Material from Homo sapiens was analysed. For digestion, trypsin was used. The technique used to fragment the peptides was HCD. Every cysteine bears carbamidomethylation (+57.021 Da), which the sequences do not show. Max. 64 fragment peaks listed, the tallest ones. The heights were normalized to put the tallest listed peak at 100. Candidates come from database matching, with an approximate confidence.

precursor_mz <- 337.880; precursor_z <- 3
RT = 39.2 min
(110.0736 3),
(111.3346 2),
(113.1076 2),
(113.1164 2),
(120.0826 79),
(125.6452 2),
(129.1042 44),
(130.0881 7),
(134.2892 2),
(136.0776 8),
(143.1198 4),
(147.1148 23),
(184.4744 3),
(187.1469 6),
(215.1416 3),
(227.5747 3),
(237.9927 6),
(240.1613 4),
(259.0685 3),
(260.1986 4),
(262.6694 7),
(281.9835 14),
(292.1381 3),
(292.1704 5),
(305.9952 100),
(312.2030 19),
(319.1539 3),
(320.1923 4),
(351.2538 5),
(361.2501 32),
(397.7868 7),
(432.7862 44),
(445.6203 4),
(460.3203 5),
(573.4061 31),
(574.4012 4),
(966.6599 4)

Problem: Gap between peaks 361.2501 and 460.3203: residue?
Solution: The peaks are 99.0702 apart, matching valine (V) with residue mass 99.0684.

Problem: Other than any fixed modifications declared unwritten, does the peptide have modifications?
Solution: No modification to report.

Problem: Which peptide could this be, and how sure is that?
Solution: FYKLVTLK, 99%

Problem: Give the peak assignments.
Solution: 120.0826 F immonium; 432.7862 y7^2; 129.1042 y1-H2O; 361.2501 y3; 573.4061 y5; 147.1148 y1; 136.0776 Y immonium; 130.0881 y1-NH3; 187.1469 internal TL-CO; 292.1704 internal YK; 351.2538 y6^2; 460.3203 y4; 260.1986 y2; 215.1416 internal TL

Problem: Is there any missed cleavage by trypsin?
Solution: 1 in total, after K3.